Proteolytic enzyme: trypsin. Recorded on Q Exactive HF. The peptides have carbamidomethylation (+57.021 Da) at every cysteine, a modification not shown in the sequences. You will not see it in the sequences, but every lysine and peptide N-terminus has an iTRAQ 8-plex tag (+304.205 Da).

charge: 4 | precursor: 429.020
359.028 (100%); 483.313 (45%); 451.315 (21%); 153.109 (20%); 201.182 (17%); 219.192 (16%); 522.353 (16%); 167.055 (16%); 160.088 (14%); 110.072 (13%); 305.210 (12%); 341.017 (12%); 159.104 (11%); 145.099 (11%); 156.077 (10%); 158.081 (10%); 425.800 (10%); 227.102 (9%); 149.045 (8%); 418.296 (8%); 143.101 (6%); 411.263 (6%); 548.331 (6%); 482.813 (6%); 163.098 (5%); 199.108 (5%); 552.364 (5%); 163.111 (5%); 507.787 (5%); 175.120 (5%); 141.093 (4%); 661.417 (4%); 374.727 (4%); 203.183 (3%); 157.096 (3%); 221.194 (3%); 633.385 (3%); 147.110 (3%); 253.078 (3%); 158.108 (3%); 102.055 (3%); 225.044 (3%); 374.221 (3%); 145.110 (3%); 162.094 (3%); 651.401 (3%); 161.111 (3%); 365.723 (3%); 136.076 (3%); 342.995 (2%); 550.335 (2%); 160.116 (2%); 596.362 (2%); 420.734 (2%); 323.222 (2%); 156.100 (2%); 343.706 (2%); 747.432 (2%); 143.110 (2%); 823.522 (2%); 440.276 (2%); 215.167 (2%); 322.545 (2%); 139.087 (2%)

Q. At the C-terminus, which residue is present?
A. Lysine, written K.

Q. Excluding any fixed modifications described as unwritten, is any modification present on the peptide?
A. None.

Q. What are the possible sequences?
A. IKDPEAK, 0.99

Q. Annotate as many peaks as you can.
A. 102.055 -> imm E; 305.210 -> cleaved tag; 365.723 -> y4-H2O++; 374.727 -> y4++; 418.296 -> b1+; 425.800 -> b2++; 451.315 -> y1+; 483.313 -> b3++; 522.353 -> y2+; 596.362 -> b5++; 633.385 -> y3-H2O+; 651.401 -> y3+

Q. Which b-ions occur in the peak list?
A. b1, b2, b3 and b5.

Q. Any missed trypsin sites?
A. n = 1; after K2.

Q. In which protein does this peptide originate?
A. Calreticulin (C7M84_018666, A0A3R7PYG5), residues 206 to 212; number of other genes with the same peptide: 1.